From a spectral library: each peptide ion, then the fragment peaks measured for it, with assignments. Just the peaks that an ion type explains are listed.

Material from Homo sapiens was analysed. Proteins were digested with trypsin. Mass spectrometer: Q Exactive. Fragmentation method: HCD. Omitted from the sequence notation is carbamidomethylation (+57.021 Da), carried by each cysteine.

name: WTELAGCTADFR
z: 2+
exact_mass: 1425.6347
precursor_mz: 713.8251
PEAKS
102.055 -> 4 <Imm-E>
120.081 -> 5 <Imm-F>
133.043 -> 3 <Imm-C(cam)>
158.092 -> 3 <y1-17>
159.091 -> 71 <Imm-W>
175.118 -> 14 <y1>
185.127 -> 2 <int(LA)>
203.102 -> 4 <int(TE-28)>
231.097 -> 12 <int(TE)>
260.138 -> 16 <a2>
270.123 -> 27 <b2-18>
288.134 -> 21 <b2>
305.159 -> 4 <y2-17>
322.186 -> 100 <y2>
344.181 -> 10 <int(TEL)>
399.165 -> 36 <b3-18>
415.217 -> 4 <int(TELA)>
417.176 -> 19 <b3>
420.186 -> 2 <y3-17>
437.214 -> 6 <y3>
502.267 -> 3 <a4>
508.251 -> 7 <y4>
512.248 -> 2 <b4-18>
530.260 -> 4 <b4>
583.285 -> 2 <b5-18>
609.296 -> 14 <y5>
769.327 -> 16 <y6>
809.321 -> 3 <y7-17>
826.348 -> 100 <y7>
880.358 -> 3 <y8-17>
897.385 -> 100 <y8>
1010.468 -> 47 <y9>
1121.502 -> 7 <y10-18>
1139.511 -> 53 <y10>
1240.559 -> 24 <y11>
Estimated confidence: high, 99%

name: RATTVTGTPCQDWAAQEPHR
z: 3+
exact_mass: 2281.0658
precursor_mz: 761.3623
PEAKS
159.090 -> 33 <Imm-W>
175.119 -> 11 <y1>
258.091 -> 11 <int(PC)>
302.111 -> 10 <int(DW)>
409.228 -> 44 <y3>
501.178 -> 44 <int(PCQD)>
529.302 -> 15 <b5>
538.269 -> 15 <y4>
635.791 -> 11 <b12-18(2+)>
737.370 -> 78 <y6>
770.411 -> 17 <b8-18>
788.424 -> 100 <b8>
808.398 -> 62 <y7>
994.489 -> 39 <y8>
1109.519 -> 19 <y9>
1220.531 -> 14 <y10-17>
1237.572 -> 11 <y10>
1238.575 -> 15 <y10 isotope>
1288.593 -> 40 <b12>
Estimated confidence: high, 99%

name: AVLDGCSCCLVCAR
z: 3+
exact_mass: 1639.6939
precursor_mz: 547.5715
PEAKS
133.042 -> 31 <Imm-C(cam)>
143.117 -> 39 <a2>
171.111 -> 28 <b2>
175.118 -> 19 <y1>
246.154 -> 9 <y2>
284.198 -> 3 <b3>
286.139 -> 4 <int(LDG)>
333.086 -> 10 <int(DGC)>
373.188 -> 3 <int(CLV)>
389.157 -> 12 <y3-17>
399.219 -> 3 <b4>
406.184 -> 63 <y3>
408.098 -> 4 <int(CSC)>
446.164 -> 3 <int(LDGC)>
505.252 -> 100 <y4>
618.334 -> 51 <y5>
778.363 -> 44 <y6>
938.392 -> 12 <y7>
1025.429 -> 22 <y8>
Estimated confidence: high, 99%

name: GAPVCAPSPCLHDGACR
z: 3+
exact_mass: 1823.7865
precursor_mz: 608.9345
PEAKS
133.041 -> 8 <Imm-C(cam)>
175.118 -> 11 <y1>
226.117 -> 8 <b3>
357.158 -> 18 <int(PVC)>
463.207 -> 11 <y4>
543.232 -> 100 <y9(2+)>
578.228 -> 11 <y5>
635.275 -> 45 <y11(2+)>
715.292 -> 32 <y6>
1085.456 -> 30 <y9>
1269.535 -> 14 <y11>
Estimated confidence: high, 99%